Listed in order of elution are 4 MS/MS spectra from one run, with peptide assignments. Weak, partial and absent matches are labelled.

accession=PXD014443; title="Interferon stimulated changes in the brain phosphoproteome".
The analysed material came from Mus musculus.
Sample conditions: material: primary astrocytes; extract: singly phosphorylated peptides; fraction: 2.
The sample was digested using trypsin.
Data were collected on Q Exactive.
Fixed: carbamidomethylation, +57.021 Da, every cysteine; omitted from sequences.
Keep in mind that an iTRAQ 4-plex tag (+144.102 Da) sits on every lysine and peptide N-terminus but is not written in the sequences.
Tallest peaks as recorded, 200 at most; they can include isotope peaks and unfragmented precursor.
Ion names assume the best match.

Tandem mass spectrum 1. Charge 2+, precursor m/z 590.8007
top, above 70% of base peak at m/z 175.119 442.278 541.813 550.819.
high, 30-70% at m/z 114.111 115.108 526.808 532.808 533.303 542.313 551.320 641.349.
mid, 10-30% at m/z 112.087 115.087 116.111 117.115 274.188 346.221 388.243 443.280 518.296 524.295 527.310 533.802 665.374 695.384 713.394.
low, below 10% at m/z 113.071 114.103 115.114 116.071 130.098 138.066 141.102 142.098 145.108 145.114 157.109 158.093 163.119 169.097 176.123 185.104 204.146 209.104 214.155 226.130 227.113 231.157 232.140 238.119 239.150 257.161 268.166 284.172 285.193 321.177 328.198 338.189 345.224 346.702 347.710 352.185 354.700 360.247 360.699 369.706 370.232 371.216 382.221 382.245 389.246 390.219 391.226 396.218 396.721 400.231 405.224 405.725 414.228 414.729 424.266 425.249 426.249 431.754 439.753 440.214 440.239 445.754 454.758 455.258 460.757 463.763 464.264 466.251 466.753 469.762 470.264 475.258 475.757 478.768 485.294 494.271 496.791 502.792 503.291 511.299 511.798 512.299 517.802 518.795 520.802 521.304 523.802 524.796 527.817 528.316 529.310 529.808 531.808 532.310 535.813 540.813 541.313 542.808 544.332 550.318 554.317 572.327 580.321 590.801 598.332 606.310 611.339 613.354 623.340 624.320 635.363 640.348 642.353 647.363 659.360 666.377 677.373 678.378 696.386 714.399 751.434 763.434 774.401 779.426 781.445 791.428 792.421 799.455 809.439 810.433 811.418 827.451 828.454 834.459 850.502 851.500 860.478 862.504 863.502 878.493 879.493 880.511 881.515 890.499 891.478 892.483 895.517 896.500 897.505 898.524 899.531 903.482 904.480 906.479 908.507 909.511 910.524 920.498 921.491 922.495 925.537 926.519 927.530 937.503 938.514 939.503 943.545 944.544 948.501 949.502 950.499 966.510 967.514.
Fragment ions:
mz,ion
175.119,y1
274.188,y2
345.224,y3
442.278,y4
232.140,b1
388.243,b2
485.294,b3
572.327,b4
157.109,y1-H2O
158.093,y1-NH3
257.161,y2-NH3
328.198,y3-NH3
424.266,y4-H2O
425.249,y4-NH3
511.299,y5-H3PO4
598.332,y6-H3PO4
695.384,y7-H3PO4
370.232,b2-H2O
371.216,b2-NH3
554.317,b4-H2O
641.349,b5-H3PO4
321.177,b5-H3PO4++
369.706,b6-H3PO4++
809.439,b7-H3PO4
405.224,b7-H3PO4++
908.507,b8-H3PO4
454.758,b8-H3PO4++
204.146,a1
360.247,a2
544.332,a4
541.813,parent-H3PO4++
590.801,parent++
141.102,int. PA-CO
169.097,int. PA
268.166,int. PAV
112.087,Imm-R-NH3
145.108,whole tag
114.103,reporter ion
114.111,reporter ion
115.108,reporter ion
115.114,reporter ion
116.111,reporter ion
117.115,reporter ion
176.123,y1 13C
389.246,b2 13C
405.725,b7-H3PO4++ 13C
426.249,y4-NH3 13C
443.280,y4 13C
455.258,b8-H3PO4++ 13C
542.313,parent-H3PO4++ 13C
642.353,b5-H3PO4 13C
696.386,y7-H3PO4 13C
909.511,b8-H3PO4 13C
Ranked matches:
* SRPSS[Phospho]PAVR | 0.99
Modified residues: phosphorylation on S5
Taxon: Mus musculus
Measured neutral mass: 1179.587 Da

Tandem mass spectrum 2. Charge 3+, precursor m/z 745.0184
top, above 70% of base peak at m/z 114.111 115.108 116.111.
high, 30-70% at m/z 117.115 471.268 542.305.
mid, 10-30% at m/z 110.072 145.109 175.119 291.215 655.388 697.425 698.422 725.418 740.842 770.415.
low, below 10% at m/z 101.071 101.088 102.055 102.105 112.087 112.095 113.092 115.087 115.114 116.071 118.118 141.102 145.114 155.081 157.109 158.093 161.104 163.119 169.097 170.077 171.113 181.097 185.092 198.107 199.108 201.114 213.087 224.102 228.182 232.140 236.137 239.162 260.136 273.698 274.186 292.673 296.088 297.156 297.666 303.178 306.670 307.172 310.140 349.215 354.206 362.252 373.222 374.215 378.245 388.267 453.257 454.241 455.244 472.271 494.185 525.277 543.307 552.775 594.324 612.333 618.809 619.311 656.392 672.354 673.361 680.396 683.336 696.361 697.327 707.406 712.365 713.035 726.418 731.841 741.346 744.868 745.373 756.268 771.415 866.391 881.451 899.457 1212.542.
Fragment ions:
mz,ion
175.119,y1
303.178,y2
374.215,y3
471.268,y4
236.137,y4++
542.305,y5
655.388,y6
770.415,y7
899.457,y8
612.333,b4
306.670,b4++
725.418,b5
157.109,y1-H2O
158.093,y1-NH3
454.241,y4-NH3
525.277,y5-NH3
881.451,y8-H2O
1212.542,y11-H2O
594.324,b4-H2O
297.666,b4-H2O++
707.406,b5-H2O
354.206,b5-H2O++
453.257,b7-H3PO4++
618.809,b10-H3PO4++
683.336,b11-H3PO4++
740.842,b12-H3PO4++
697.425,a5
712.365,parent-H3PO4+++
141.102,int. AP-CO
169.097,int. AP
297.156,int. PAQ
101.071,Imm-Q
102.055,Imm-E
110.072,Imm-H
112.087,Imm-R-NH3
145.109,whole tag
114.111,reporter ion
115.108,reporter ion
115.114,reporter ion
116.111,reporter ion
117.115,reporter ion
118.118,reporter ion 13C
307.172,b4++ 13C
455.244,y4-NH3 13C
472.271,y4 13C
543.307,y5 13C
619.311,b10-H3PO4++ 13C
656.392,y6 13C
698.422,a5 13C
726.418,b5 13C
741.346,b12-H3PO4++ 13C
771.415,y7 13C
Ranked matches:
* RHSSLPT[Phospho]ESDEDIAPAQR | 0.45
* RHSSLPTES[Phospho]DEDIAPAQR | 0.45
The site of the modification is ambiguous.
Taxon: Mus musculus
Measured neutral mass: 2232.033 Da

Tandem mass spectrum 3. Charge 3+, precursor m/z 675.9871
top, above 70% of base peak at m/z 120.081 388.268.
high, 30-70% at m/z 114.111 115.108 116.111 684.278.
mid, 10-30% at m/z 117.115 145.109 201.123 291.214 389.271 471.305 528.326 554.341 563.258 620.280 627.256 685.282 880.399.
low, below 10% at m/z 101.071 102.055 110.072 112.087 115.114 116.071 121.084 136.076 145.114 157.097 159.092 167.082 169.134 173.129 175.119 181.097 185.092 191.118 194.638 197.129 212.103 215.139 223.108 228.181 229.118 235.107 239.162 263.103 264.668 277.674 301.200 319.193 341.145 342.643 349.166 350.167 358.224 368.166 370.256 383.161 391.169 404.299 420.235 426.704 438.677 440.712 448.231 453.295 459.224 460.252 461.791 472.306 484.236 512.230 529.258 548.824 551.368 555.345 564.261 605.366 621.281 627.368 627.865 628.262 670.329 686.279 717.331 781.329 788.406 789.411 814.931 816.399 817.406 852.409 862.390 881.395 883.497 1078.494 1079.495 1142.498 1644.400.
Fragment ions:
mz,ion
291.214,y1
388.268,y2
194.638,y2++
670.329,y4
349.166,b2
512.230,b3
627.256,b4
684.278,b5
781.329,b6
880.399,b7
1142.498,b9
370.256,y2-H2O
471.305,y3-H3PO4
448.231,b3-CH4SO
563.258,b4-CH4SO
620.280,b5-CH4SO
717.331,b6-CH4SO
816.399,b7-CH4SO
862.390,b7-H2O
1078.494,b9-CH4SO
484.236,a3
852.409,a7
169.134,int. PV-CO
197.129,int. PV
201.123,int. DL-CO
215.139,int. LT
229.118,int. DL
235.107,int. FD-CO
263.103,int. FD
459.224,int. PVFD
120.081,Imm-F
136.076,Imm-Y
145.109,whole tag
114.111,reporter ion
115.108,reporter ion
115.114,reporter ion
116.111,reporter ion
117.115,reporter ion
121.084,Imm-F 13C
350.167,b2 13C
389.271,y2 13C
472.306,y3-H3PO4 13C
564.261,b4-CH4SO 13C
621.281,b5-CH4SO 13C
628.262,b4 13C
685.282,b5 13C
686.279,b5 13C2
817.406,b7-CH4SO 13C
881.395,b7 13C
1079.495,b9-CH4SO 13C
Ranked matches:
* GM[Oxidation]YDGPVFDLTTT[Phospho]PK | 0.95
Modified residues: oxidation on M2 and phosphorylation on T13
Taxon: Mus musculus
Measured neutral mass: 2024.939 Da

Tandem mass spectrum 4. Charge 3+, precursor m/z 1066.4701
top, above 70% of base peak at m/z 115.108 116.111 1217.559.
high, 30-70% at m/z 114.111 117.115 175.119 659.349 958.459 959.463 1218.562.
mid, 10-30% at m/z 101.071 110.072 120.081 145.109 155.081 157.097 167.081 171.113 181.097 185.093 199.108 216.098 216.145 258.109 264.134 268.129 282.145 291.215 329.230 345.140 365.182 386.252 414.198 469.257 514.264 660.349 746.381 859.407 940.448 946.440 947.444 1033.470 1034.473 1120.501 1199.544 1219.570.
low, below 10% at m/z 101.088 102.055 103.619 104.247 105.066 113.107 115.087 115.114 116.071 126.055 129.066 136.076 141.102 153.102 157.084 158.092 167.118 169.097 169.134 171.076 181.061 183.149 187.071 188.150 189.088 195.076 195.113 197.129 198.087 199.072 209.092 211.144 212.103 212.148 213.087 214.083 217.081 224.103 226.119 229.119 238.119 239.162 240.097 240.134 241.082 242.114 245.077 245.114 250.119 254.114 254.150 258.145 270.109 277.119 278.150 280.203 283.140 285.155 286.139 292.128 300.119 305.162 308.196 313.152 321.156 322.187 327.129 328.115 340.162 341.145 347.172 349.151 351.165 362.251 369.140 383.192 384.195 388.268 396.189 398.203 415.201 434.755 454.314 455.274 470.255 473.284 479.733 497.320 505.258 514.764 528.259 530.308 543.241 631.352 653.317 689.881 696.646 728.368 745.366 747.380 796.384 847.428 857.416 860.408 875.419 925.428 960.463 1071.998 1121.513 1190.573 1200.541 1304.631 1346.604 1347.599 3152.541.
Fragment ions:
mz,ion
175.119,y1
322.187,y2
469.257,y3
745.366,y5
859.407,y7
946.440,y8
1033.470,y9
1120.501,y10
1217.559,y11
1346.604,y12
216.145,b1
329.230,b2
386.252,b3
473.284,b4
530.308,b5
659.349,b6
746.381,b7
875.419,b8
158.092,y1-NH3
305.162,y2-NH3
1199.544,y11-H2O
455.274,b4-H2O
728.368,b7-H2O
857.416,b8-H2O
958.459,b9-H3PO4
188.150,a1
631.352,a6
847.428,a8
157.097,int. PS-CO
167.081,int. PS-H2O
167.118,int. PP-CO
171.076,int. ST-H2O
171.113,int. IG
181.097,int. TP-H2O
185.093,int. PS
187.071,int. GE
189.088,int. ST
195.113,int. PP
198.087,int. SQ-H2O
199.072,int. ES-H2O
199.108,int. TP
216.098,int. SQ
217.081,int. ES
240.097,int. QE-H2O
240.134,int. IGS-H2O
258.109,int. QE
258.145,int. IGS
264.134,int. PPS-H2O
268.129,int. PST-H2O
277.119,int. FE
282.145,int. PPS
286.139,int. PST
327.129,int. SQE-H2O
345.140,int. SQE
349.151,int. SGGF
383.192,int. PPST
414.198,int. PTSQ
543.241,int. PTSQE
101.071,Imm-Q
102.055,Imm-E
120.081,Imm-F
145.109,whole tag
114.111,reporter ion
115.108,reporter ion
115.114,reporter ion
116.111,reporter ion
117.115,reporter ion
415.201,int. PTSQ 13C
660.349,b6 13C
747.380,b7 13C
860.408,y7 13C
947.444,y8 13C
959.463,b9-H3PO4 13C
960.463,b9-H3PO4 13C2
1034.473,y9 13C
1121.513,y10 13C
1200.541,y11-H2O 13C
1218.562,y11 13C
1219.570,y11 13C2
1347.599,y12 13C
Ranked matches:
* AIGSGESET[Phospho]PPSTPTSQEPSSSGGFEFFR | 0.99
Modified residues: phosphorylation on T9
Taxon: Mus musculus
Measured neutral mass: 3196.388 Da